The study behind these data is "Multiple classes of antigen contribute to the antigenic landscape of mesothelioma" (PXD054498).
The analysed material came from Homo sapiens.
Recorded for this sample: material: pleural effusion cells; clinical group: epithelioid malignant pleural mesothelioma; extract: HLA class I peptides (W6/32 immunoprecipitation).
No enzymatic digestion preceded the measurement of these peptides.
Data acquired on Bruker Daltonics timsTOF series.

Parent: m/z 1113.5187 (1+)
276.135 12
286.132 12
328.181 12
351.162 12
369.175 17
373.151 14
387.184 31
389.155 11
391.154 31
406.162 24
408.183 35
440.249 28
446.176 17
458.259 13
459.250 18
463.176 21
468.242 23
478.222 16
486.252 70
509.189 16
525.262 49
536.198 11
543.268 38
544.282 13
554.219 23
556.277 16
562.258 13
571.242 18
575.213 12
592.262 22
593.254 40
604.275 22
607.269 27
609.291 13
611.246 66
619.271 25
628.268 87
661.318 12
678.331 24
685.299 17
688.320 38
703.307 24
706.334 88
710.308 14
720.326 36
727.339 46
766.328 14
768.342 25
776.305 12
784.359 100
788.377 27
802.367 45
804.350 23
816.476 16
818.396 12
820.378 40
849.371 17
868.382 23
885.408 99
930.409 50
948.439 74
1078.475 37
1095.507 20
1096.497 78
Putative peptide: EVTGVGYNQF
ID confidence: confident, 99%
Intensity explained: 61%
Cleavages seen: 8 of 9
Protein match: Calcium-transporting ATPase type 2C member 1 (ATP2C1, P98194)
Location: 374-383
Order not fixed by the main ion series: E1-V2
Fragment annotation:
- 784.359: y7
- 885.408: y8
- 706.334: b7
- 628.268: y5
- 1096.497: precursor-NH3
- 948.439: b9
- 486.252: b5
- 611.246: y5-NH3
- 930.409: b9-H2O
- 525.262: b6-H2O
- 727.339: y6
- 802.367: b8-H2O
- 820.378: b8
- 688.320: b7-H2O
- 543.268: b6
- 408.183: y3
- 387.184: b4
- 678.331: a7
- 468.242: b5-H2O
- 868.382: y8-NH3
- 1095.507: precursor-H2O
- 571.242: y4
- 710.308: y6-NH3
- 458.259: a5
- 276.135: y2-H2O